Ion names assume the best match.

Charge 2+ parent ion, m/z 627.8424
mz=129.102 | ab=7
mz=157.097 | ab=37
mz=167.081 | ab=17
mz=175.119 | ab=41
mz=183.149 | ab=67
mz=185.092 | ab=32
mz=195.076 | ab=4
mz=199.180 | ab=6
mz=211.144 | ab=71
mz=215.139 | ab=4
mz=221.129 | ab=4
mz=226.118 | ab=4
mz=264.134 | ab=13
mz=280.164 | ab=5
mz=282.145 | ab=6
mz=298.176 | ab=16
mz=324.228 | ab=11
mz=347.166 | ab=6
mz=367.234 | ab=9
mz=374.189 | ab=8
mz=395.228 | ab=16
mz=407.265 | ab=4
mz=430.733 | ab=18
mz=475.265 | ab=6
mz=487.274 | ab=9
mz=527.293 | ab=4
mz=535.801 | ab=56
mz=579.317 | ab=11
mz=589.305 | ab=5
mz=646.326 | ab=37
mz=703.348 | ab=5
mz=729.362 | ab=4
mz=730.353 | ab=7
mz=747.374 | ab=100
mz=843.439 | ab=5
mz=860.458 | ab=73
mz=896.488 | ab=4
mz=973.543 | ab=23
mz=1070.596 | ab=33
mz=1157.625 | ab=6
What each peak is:
- a2, 157.10
- b2-18, 167.08
- y1, 175.12
- int. PL-28, 183.15
- b2, 185.09
- int. PL, 211.14
- int. IT, 215.14
- b3-18, 264.13
- int. SPL-18, 280.16
- b3, 282.15
- int. SPL, 298.18
- int. PLI, 324.23
- y3, 347.17
- a4, 367.23
- y7^2, 374.19
- b4, 395.23
- y8^2, 430.73
- y4, 475.27
- y9^2, 487.27
- y10-17^2, 527.29
- y10^2, 535.80
- y11^2, 579.32
- y5, 589.31
- y6, 646.33
- y7-18, 729.36
- y7-17, 730.35
- y7, 747.37
- y8-17, 843.44
- y8, 860.46
- y9, 973.54
- y10, 1070.60
- y11, 1157.63
Suggested sequence: PSPLITGNKGDR
Confidence in the match: secure
Not ruled out: none in contention
Modifications: none
Molecular formula: C53H91N17O18
Calculated mass: 1253.6728 Da
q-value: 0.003
Observed mass: 1253.670 Da
Peptide ends: one end was not made by the enzyme

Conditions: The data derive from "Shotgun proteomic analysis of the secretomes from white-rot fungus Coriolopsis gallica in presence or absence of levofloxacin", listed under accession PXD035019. The sample is from Coriolopsis gallica. Cleaved with trypsin. Data acquired on Q Exactive HF.